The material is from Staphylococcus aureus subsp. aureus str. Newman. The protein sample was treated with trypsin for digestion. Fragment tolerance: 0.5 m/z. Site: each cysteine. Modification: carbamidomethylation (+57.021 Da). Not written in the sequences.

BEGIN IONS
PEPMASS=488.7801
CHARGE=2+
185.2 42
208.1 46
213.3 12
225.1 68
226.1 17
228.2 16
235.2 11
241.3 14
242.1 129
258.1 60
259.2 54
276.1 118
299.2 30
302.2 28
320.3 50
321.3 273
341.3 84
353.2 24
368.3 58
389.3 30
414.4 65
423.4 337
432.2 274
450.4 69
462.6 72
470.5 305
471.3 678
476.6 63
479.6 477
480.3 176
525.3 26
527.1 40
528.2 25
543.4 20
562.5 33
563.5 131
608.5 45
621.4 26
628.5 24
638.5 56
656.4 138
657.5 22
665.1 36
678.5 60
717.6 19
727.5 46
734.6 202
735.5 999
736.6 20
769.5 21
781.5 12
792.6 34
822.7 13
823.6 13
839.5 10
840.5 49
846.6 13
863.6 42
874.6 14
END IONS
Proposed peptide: LQGDIEK[+8.0142]R[+10.0083]
P(correct): 50%
Competing matches: LQGDLEK[+8.0142]R[+10.0083], probability 50%
Peak identities for the first candidate:
y1: 185.2
b2: 242.1
b3: 299.2
y2: 321.3
y6++: 368.3
b4: 414.4
y7-H2O++: 423.4
y3: 450.4
prec-H2O++: 479.6
y4: 563.5
b6-H2O: 638.5
b6: 656.4
b6 iso1: 657.5
y5: 678.5
y6: 735.5
y6 iso1: 736.6
b7: 792.6
y7: 863.6